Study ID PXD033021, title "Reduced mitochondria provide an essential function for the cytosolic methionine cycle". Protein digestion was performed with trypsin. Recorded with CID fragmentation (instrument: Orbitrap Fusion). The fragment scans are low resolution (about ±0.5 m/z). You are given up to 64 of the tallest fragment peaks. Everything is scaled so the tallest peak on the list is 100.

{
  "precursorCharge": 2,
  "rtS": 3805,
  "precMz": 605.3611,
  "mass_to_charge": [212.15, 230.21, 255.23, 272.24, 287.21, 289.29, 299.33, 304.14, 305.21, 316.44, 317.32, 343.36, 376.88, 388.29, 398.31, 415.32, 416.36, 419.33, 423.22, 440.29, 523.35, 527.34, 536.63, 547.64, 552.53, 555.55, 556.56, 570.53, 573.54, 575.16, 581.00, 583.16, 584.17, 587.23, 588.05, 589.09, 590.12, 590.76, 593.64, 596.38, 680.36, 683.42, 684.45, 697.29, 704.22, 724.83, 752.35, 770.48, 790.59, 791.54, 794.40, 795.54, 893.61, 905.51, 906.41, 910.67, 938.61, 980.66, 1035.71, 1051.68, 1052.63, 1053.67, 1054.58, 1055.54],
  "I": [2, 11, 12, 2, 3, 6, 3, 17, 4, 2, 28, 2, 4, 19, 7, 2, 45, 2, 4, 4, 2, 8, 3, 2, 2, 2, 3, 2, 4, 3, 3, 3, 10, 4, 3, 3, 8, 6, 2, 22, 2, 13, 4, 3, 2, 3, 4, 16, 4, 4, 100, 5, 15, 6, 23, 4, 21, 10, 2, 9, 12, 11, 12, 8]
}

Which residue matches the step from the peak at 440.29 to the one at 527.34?
gap=87.05; residue=serine (S); residue mass=87.03

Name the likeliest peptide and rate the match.
[+229.1629]-SVPAVSPAPR
Conf.: very strong

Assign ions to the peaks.
y2-NH3 or y5-H2O^2 (255.23) | y2 (272.24) | a1 (289.29) | b1 (317.32) | a2 (388.29) | b2-H2O (398.31) | b2 (416.36) | y4-NH3 (423.22) | y4 (440.29) | y5 (527.34) | p-H2O^2 (596.38) | b5 (683.42) | b5 M+1 (684.45) | b6 (770.48) | y8 (794.40) | y8 M+1 (795.54) | y9 (893.61) | b8 (938.61) | b9 (1035.71)

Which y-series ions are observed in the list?
y2, y4, y5, y8 and y9.

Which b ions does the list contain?
b1, b2, b5, b6, b8 and b9.